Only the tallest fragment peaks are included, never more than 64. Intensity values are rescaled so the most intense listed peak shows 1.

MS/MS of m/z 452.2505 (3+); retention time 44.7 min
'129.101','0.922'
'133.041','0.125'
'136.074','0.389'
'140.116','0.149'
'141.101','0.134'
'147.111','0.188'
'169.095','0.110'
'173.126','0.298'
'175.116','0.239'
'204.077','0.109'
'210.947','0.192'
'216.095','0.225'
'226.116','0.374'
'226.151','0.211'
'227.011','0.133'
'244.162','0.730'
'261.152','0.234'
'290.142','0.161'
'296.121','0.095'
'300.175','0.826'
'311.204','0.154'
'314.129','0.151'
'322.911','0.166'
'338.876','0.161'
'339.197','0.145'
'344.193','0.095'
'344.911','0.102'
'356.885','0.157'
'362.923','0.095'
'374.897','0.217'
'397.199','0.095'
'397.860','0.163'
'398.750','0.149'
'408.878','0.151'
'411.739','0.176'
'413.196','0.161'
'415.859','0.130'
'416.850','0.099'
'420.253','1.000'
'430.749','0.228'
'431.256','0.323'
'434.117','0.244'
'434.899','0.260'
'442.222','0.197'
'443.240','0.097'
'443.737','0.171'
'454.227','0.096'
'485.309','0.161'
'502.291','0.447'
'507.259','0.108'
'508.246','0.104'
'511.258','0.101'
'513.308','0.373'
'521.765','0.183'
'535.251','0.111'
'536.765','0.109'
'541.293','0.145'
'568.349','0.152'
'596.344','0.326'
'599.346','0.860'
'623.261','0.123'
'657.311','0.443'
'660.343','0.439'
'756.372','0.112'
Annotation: y1-H2O = 129.10, y1 = 147.11, b2 = 216.10, internal-PAG = 226.12, y2 = 261.15, internal-PSE-H2O = 296.12, y6++ = 300.18, internal-PSE = 314.13, internal-PAGL = 339.20, internal-EVPA = 397.20, internal-PSEV = 413.20, y4 = 431.26, internal-KPSE = 442.22, b9-NH3++ = 454.23, y5 = 502.29, y6 = 599.35, b6 = 657.31, b7 = 756.37
Matches:
- SQKPSEVPAGLNK (near certain, 99%)
Theoretical neutral mass: 1353.7252 Da
Explained intensity: 38%
Bond coverage: 7 of 12
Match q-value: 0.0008
Neutral mass: 1353.730 Da
Order not fixed by the main ion series: S1-Q2, K3-E6, G10-L11

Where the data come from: Cleaved with trypsin. Measured on Orbitrap Exploris 480 (HCD).